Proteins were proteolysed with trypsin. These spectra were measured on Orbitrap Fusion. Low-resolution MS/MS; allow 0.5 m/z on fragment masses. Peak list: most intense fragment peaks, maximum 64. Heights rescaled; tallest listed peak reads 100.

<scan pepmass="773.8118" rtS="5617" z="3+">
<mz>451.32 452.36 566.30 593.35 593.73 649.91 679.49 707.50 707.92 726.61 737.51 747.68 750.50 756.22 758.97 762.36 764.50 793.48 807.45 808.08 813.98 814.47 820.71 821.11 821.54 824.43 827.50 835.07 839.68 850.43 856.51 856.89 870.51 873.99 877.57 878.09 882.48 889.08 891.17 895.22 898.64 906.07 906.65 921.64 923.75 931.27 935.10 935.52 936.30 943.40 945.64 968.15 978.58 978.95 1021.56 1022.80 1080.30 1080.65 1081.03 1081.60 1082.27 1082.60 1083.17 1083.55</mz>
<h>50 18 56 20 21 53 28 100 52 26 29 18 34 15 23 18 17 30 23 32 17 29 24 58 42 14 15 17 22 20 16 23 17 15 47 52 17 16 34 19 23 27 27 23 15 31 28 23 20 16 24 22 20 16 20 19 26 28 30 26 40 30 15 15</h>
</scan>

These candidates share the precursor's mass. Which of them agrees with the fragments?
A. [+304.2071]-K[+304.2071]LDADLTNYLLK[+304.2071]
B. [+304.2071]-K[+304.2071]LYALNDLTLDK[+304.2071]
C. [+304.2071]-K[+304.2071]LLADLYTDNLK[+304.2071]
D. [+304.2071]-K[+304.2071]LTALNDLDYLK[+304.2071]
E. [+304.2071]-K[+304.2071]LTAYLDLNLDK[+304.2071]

Best fit: E

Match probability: 99%
Annotated peaks:
ion	m/z
b7++	707.50
b9++	821.11
y2	566.30
y1	451.32
b10++	877.57
y4	793.48
b1	737.51
y3	679.49
b11++	935.10
y5	906.65
y6	1021.56
b5++	593.35
y1 M+1	452.36